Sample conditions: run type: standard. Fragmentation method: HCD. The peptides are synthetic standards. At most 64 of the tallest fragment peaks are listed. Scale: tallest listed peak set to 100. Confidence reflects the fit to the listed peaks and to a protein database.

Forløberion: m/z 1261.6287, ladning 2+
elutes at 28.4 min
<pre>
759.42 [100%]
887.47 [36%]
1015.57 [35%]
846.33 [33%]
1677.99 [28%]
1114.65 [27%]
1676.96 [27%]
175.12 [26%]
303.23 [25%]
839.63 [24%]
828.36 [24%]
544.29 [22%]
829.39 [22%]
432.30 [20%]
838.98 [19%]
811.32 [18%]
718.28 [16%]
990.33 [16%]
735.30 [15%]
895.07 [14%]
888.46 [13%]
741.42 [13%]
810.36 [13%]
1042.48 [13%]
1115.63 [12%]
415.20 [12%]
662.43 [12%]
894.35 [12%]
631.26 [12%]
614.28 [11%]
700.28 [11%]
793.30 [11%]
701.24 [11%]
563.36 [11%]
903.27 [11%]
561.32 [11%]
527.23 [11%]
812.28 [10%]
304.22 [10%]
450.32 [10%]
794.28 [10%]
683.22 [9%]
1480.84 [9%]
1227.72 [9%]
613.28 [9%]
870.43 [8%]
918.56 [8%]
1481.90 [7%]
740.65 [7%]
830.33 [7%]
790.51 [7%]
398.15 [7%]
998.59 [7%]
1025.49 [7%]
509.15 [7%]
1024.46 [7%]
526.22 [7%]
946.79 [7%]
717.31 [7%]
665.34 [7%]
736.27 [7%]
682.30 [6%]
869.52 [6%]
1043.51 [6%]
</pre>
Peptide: GNDQESSQPVGPVIVQQPTEEKR (confidence 60%)
Precursor neutral mass: 2521.243 Da
Assignments: 759.42 y6 | 887.47 y7 | 846.33 b8 | 1676.96 y15 | 175.12 y1 | 544.29 y4-NH3 | 838.98 y15++ | 718.28 b7 | 1480.84 y13